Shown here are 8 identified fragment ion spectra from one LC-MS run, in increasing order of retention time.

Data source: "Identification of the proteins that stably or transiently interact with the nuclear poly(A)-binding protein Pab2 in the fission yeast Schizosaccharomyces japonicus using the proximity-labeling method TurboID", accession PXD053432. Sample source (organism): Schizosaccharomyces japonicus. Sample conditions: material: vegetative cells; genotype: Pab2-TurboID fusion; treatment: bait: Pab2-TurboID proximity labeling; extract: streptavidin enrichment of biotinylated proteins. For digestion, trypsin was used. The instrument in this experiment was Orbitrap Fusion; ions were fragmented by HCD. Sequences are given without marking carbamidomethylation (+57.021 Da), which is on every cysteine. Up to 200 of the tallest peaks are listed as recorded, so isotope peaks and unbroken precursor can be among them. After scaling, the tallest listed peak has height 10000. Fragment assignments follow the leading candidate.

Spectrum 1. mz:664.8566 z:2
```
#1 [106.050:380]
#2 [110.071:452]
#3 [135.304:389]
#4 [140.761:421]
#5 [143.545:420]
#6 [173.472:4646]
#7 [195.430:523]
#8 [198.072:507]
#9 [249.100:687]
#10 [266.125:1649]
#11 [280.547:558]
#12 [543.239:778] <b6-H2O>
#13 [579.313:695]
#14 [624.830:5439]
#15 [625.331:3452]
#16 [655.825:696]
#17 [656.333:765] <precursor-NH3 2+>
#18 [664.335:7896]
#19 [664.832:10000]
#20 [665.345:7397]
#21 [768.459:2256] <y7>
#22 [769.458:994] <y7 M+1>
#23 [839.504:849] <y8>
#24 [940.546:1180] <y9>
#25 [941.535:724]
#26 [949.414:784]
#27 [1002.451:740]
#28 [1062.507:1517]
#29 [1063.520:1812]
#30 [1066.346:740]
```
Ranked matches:
* TASETAPAKPEVK, 0.90
Backbone bonds with an ion: 3 of 12
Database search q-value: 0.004
From protein: Eukaryotic peptide chain release factor GTP-binding subunit (sup35, B6JYN0)
Protein positions: 161-173
Species: Schizosaccharomyces japonicus
Stretches of unproven order: T1-E4, P7-K13

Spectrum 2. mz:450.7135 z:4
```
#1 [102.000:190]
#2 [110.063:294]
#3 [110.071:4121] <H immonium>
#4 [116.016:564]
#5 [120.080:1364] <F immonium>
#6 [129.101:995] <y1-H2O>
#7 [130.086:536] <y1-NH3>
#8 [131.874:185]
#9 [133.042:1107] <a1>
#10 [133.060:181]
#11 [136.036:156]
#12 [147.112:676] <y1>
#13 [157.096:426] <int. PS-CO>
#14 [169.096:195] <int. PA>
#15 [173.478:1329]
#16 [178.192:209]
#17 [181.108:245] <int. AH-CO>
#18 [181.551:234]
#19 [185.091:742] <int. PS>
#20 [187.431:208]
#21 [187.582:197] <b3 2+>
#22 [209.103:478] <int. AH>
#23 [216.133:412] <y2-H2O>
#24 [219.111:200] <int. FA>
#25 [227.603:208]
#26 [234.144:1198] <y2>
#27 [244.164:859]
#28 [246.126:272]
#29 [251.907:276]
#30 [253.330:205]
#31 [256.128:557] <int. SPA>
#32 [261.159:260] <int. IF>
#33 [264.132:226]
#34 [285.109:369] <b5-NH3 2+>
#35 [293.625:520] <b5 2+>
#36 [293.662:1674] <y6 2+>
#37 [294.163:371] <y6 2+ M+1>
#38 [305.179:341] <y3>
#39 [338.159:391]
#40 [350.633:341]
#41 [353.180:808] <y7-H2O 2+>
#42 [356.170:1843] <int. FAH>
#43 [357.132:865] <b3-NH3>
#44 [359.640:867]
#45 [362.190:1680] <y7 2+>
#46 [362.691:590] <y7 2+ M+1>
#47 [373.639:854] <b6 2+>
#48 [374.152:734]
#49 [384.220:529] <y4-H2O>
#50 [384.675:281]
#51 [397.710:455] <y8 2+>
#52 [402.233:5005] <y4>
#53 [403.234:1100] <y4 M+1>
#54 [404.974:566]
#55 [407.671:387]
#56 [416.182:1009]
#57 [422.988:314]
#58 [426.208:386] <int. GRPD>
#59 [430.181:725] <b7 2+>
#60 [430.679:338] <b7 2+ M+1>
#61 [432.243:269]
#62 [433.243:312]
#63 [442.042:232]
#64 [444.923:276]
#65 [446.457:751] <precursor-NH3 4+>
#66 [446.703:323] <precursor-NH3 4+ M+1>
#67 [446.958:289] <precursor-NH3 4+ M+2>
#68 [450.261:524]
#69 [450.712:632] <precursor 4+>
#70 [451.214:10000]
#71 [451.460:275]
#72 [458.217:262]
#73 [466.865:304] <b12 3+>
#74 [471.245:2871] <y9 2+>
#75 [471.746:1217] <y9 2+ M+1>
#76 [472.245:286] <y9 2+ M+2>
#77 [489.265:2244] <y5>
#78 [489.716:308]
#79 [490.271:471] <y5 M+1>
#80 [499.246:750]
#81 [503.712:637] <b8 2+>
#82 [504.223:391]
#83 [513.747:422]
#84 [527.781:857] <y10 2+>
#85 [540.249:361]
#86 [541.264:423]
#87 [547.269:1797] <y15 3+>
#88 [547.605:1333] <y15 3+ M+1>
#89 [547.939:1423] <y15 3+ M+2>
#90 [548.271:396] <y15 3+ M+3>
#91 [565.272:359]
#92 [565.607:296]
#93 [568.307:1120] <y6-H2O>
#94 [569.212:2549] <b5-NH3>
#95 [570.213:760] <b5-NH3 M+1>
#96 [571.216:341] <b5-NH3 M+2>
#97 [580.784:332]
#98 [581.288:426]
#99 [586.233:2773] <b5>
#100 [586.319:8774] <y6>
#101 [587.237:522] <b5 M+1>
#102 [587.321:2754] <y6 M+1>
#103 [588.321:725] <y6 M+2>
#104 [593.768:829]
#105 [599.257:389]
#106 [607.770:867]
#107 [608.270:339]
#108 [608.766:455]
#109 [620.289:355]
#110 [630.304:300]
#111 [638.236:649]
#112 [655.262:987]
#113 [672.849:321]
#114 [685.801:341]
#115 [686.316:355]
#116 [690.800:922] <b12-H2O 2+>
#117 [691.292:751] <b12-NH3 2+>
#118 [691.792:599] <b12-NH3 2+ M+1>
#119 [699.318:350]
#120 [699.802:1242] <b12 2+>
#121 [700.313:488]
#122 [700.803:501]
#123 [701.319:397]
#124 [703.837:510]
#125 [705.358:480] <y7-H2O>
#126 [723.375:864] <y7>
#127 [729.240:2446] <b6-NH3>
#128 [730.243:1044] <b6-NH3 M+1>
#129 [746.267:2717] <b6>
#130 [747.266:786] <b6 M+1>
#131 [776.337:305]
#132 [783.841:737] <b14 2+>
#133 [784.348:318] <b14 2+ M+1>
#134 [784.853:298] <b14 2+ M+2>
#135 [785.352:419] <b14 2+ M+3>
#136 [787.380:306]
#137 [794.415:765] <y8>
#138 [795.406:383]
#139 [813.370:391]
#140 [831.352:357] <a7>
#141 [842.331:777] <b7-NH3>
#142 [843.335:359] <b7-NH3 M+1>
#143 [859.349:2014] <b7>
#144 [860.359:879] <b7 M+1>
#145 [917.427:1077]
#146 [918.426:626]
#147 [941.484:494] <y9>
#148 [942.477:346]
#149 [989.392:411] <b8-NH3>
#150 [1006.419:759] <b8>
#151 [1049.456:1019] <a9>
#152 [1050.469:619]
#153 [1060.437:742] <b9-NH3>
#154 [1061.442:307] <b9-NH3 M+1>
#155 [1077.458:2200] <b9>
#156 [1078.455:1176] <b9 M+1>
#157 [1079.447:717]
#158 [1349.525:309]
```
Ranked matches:
* CGRPDCIFAHPSPASK, 0.99
Backbone bonds with an ion: 13 of 15
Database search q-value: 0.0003
From protein: Poly(A) binding protein Nab2 (nab2, B6K495)
Protein positions: 180-195
Species: Schizosaccharomyces japonicus
Stretches of unproven order: G2-R3, P4-D5

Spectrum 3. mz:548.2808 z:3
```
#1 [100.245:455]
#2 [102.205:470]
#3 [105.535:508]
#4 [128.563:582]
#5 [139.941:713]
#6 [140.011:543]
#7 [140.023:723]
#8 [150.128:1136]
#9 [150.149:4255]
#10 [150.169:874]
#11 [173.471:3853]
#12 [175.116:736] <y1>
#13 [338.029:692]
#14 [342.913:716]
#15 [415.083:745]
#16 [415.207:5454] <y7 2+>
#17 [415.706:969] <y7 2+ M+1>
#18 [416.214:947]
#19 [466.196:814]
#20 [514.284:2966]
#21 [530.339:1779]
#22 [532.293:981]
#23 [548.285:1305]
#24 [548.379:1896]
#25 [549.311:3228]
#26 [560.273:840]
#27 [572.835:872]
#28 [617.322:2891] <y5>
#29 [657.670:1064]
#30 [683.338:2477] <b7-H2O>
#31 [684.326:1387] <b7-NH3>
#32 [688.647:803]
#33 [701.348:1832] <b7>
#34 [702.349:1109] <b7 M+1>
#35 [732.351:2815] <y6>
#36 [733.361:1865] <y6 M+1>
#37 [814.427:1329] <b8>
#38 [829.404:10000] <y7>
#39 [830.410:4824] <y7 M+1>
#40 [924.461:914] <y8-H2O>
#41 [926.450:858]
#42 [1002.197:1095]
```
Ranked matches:
* AKPTDSTIPDEALER, 0.90
Backbone bonds with an ion: 5 of 14
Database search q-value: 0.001
From protein: leucine--tRNA ligase (lrs1, B6JZH5)
Protein positions: 668-682
Species: Schizosaccharomyces japonicus
Stretches of unproven order: A1-T7, E11-E14

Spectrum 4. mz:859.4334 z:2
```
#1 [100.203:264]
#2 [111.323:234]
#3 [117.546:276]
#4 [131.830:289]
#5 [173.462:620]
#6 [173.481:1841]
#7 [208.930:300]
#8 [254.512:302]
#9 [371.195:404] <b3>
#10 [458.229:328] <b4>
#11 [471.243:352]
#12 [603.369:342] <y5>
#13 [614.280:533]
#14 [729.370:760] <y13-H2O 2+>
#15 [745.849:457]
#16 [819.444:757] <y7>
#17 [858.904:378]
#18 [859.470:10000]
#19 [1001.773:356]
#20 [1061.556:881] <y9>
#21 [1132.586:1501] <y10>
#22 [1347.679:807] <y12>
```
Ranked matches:
* LEQSQANQSETELLK, 0.90
Backbone bonds with an ion: 6 of 14
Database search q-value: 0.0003
From protein: Fungal protein (saf2, B6K5J3)
Protein positions: 72-86
Species: Schizosaccharomyces japonicus
Stretches of unproven order: L1-Q3, N7-Q8, S9-E10, T11-K15

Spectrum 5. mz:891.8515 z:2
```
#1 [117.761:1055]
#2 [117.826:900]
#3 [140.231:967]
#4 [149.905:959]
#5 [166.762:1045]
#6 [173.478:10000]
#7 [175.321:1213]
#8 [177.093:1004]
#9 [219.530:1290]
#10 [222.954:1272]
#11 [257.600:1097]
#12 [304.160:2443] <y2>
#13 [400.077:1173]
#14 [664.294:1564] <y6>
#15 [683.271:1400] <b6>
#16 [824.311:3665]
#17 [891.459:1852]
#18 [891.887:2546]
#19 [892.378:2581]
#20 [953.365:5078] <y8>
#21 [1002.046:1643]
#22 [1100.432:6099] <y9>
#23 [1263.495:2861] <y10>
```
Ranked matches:
* VSM(+15.99)ADYFECGSTDER, 0.90
Backbone bonds with an ion: 5 of 14
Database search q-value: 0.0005
From protein: 1,3-beta-glucanosyltransferase (gas1, B6K097)
Protein positions: 207-221
Species: Schizosaccharomyces japonicus
Stretches of unproven order: V1-D5, E8-C9, G10-D13, E14-R15

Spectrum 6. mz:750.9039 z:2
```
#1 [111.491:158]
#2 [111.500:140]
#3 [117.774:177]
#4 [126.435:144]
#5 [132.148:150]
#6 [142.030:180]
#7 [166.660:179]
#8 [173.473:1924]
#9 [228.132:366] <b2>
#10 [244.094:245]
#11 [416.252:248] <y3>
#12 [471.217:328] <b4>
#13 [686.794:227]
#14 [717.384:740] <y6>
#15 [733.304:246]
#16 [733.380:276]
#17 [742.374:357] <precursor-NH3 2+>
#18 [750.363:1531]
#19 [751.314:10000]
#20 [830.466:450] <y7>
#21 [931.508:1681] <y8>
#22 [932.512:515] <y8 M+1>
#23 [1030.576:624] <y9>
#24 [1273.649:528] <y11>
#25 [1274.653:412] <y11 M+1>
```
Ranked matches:
* VQNEVTLTAEQLR, 0.90
Backbone bonds with an ion: 6 of 12
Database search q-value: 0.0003
From protein: 19S proteasome regulatory subunit Rpn11 (rpn11, B6K1H1)
Protein positions: 258-270
Species: Schizosaccharomyces japonicus
Stretches of unproven order: V1-Q2, N3-E4, T8-E10, Q11-R13

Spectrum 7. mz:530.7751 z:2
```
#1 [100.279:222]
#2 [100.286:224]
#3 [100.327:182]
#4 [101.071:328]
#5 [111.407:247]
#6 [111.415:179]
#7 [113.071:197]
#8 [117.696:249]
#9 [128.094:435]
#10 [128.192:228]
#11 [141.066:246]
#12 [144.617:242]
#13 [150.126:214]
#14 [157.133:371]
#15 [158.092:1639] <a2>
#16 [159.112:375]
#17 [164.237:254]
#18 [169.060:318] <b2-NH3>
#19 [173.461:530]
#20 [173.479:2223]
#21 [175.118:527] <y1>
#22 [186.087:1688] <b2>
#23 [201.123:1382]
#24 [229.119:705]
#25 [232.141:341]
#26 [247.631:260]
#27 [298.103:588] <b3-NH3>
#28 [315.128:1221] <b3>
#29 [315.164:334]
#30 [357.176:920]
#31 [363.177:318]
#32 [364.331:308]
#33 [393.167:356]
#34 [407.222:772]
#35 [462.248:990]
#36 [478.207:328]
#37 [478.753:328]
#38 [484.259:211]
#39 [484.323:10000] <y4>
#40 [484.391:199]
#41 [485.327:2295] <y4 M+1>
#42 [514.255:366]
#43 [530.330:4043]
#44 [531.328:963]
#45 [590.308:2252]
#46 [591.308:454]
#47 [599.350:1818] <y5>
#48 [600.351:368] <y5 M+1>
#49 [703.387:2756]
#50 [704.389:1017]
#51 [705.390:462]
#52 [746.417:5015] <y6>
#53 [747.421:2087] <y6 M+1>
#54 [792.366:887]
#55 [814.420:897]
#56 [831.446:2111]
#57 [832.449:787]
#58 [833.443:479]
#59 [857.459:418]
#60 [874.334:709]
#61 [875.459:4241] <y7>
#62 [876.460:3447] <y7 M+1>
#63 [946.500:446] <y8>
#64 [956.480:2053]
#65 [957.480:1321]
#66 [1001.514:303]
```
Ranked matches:
* NAEFDPLVR, 0.99
Backbone bonds with an ion: 6 of 8
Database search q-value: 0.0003
From protein: glycine--tRNA ligase (grs1, B6K0F9)
Protein positions: 546-554
Species: Schizosaccharomyces japonicus
Stretches of unproven order: P6-V8

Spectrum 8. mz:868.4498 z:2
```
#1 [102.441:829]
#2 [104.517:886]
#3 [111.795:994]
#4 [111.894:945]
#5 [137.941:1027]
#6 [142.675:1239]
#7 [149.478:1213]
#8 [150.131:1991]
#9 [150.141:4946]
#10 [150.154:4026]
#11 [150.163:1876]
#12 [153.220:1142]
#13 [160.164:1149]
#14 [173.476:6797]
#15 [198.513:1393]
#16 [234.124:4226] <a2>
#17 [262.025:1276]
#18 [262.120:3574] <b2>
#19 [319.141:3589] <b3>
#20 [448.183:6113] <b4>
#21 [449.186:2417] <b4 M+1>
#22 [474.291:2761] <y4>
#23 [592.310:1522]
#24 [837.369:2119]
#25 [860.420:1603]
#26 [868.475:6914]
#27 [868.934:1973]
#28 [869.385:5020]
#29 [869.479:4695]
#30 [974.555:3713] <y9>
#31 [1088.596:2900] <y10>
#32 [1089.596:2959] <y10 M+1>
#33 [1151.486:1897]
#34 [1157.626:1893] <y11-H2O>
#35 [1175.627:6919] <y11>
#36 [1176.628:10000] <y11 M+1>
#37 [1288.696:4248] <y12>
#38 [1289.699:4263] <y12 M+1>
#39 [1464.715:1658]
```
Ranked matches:
* NFGEISNTQSAIDVLK, 0.90
Backbone bonds with an ion: 7 of 15
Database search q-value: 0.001
From protein: MRNP complex (SJAG_00324, B6JVB7)
Protein positions: 146-161
Species: Schizosaccharomyces japonicus
Stretches of unproven order: N1-F2, T8-I12, D13-K16